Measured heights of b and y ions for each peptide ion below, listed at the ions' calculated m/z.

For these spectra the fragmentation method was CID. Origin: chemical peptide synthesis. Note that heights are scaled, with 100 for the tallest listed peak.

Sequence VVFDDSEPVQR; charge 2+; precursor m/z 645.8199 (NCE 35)
(199.144,8%) (b2)
(303.178,6%) (y2)
(314.674,1%) (y5++)
(346.213,6%) (b3)
(358.190,1%) (y6++)
(402.246,2%) (y3)
(461.239,7%) (b4)
(473.217,1%) (y8++)
(499.299,100%) (y4)
(546.751,95%) (y9++)
(576.266,15%) (b5)
(596.286,7%) (y10++)
(628.341,18%) (y5)
(663.298,4%) (b6)
(715.373,21%) (y6)
(792.341,38%) (b7)
(830.400,18%) (y7)
(889.394,1%) (b8)
(945.427,23%) (y8)
(988.462,5%) (b9)
(1092.496,54%) (y9)
(1116.521,7%) (b10)
(1191.564,1%) (y10)

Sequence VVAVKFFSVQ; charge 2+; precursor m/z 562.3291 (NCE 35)
(199.144,20%) (b2)
(246.145,4%) (y2)
(249.176,1%) (b5++)
(270.181,11%) (b3)
(333.177,12%) (y3)
(369.250,14%) (b4)
(378.208,1%) (y6++)
(427.742,1%) (y7++)
(463.261,9%) (y8++)
(480.245,7%) (y4)
(489.295,1%) (b9++)
(497.345,6%) (b5)
(512.795,4%) (y9++)
(627.314,9%) (y5)
(644.413,5%) (b6)
(755.409,31%) (y6)
(791.481,30%) (b7)
(854.477,16%) (y7)
(878.513,7%) (b8)
(925.514,100%) (y8)
(977.582,49%) (b9)
(1024.583,1%) (y9)

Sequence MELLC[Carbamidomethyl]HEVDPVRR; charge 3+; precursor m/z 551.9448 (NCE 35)
(166.114,1%) (y2++)
(175.119,6%) (y1)
(261.090,15%) (b2)
(264.174,37%) (y4++)
(321.688,2%) (y5++)
(331.220,1%) (y2)
(371.222,8%) (y6++)
(374.174,12%) (b3)
(430.288,3%) (y3)
(435.743,6%) (y7++)
(457.199,4%) (b7++)
(487.258,4%) (b4)
(504.273,11%) (y8++)
(527.341,15%) (y4)
(564.247,1%) (b9++)
(584.288,30%) (y9++)
(612.773,1%) (b10++)
(640.830,54%) (y10++)
(642.368,7%) (y5)
(647.289,3%) (b5)
(662.307,3%) (b11++)
(697.372,100%) (y11++)
(740.358,4%) (b12++)
(741.437,1%) (y6)
(761.893,51%) (y12++)
(784.348,11%) (b6)
(870.479,1%) (y7)
(913.391,3%) (b7)
(1007.538,1%) (y8)
(1012.459,1%) (b8)
(1127.486,10%) (b9)

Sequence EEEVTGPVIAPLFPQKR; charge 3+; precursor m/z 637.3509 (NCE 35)
(216.140,1%) (y3++)
(259.092,1%) (b2)
(264.666,1%) (y4++)
(303.214,1%) (y2)
(338.200,1%) (y5++)
(388.135,1%) (b3)
(431.272,1%) (y3)
(443.269,1%) (y7++)
(478.787,2%) (y8++)
(487.203,1%) (b4)
(528.325,1%) (y4)
(535.329,2%) (y9++)
(584.864,1%) (y10++)
(588.251,1%) (b5)
(633.390,1%) (y11++)
(645.273,1%) (b6)
(661.901,63%) (y12++)
(675.394,1%) (y5)
(712.425,100%) (y13++)
(761.959,11%) (y14++)
(788.478,1%) (y6)
(826.480,13%) (y15++)
(841.394,1%) (b8)
(868.467,1%) (b16++)
(885.531,3%) (y7)
(891.001,1%) (y16++)
(954.478,1%) (b9)
(956.568,1%) (y8)
(1025.515,1%) (b10)
(1069.652,1%) (y9)
(1168.720,1%) (y10)
(1322.794,1%) (y12)

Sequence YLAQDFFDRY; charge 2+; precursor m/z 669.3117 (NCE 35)
(277.155,37%) (b2)
(338.182,10%) (y2)
(348.192,11%) (b3)
(374.177,1%) (y5++)
(453.209,18%) (y3)
(476.250,10%) (b4)
(495.719,3%) (y7++)
(531.238,16%) (y8++)
(578.775,37%) (b9++)
(587.780,6%) (y9++)
(591.277,14%) (b5)
(600.278,30%) (y4)
(738.346,6%) (b6)
(747.346,33%) (y5)
(862.373,52%) (y6)
(885.414,4%) (b7)
(990.432,34%) (y7)
(1000.441,6%) (b8)
(1061.469,100%) (y8)
(1156.542,3%) (b9)
(1174.553,2%) (y9)

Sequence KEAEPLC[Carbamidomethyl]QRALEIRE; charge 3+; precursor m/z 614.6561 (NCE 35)
(209.126,1%) (y3++)
(258.145,2%) (b2)
(278.142,1%) (b5++)
(304.162,1%) (y2)
(329.182,1%) (b3)
(330.190,1%) (y5++)
(334.684,1%) (b6++)
(414.700,1%) (b7++)
(417.246,17%) (y3)
(443.759,1%) (y7++)
(458.225,3%) (b4)
(478.729,1%) (b8++)
(507.788,1%) (y8++)
(546.288,1%) (y4)
(555.277,2%) (b5)
(556.779,2%) (b9++)
(587.803,3%) (y9++)
(592.298,1%) (b10++)
(644.346,1%) (y10++)
(648.840,1%) (b11++)
(659.372,1%) (y5)
(668.361,1%) (b6)
(692.872,62%) (y11++)
(713.361,16%) (b12++)
(730.409,1%) (y6)
(757.393,10%) (y12++)
(769.903,1%) (b13++)
(792.912,73%) (y13++)
(828.392,1%) (b7)
(857.433,100%) (y14++)
(886.510,1%) (y7)
(956.451,1%) (b8)
(1014.569,1%) (y8)
(1183.589,1%) (b10)

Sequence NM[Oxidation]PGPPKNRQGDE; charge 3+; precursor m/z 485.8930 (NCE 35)
(148.060,1%) (y1)
(262.086,9%) (b2)
(263.087,1%) (y2)
(320.109,1%) (y3)
(359.659,1%) (y6++)
(369.684,1%) (b7++)
(416.160,1%) (b4)
(423.707,1%) (y7++)
(426.705,1%) (b8++)
(448.167,3%) (y4)
(472.233,1%) (y8++)
(504.756,1%) (b9++)
(513.213,1%) (b5)
(520.760,4%) (y9++)
(549.270,2%) (y10++)
(568.785,1%) (b10++)
(597.296,1%) (b11++)
(597.797,100%) (y11++)
(604.269,1%) (y5)
(610.265,1%) (b6)
(654.809,1%) (b12++)
(671.314,1%) (y12++)
(718.311,1%) (y6)
(738.360,1%) (b7)
(846.406,1%) (y7)
(943.459,1%) (y8)
(1040.512,1%) (y9)
(1097.533,1%) (y10)
(1308.611,1%) (b12)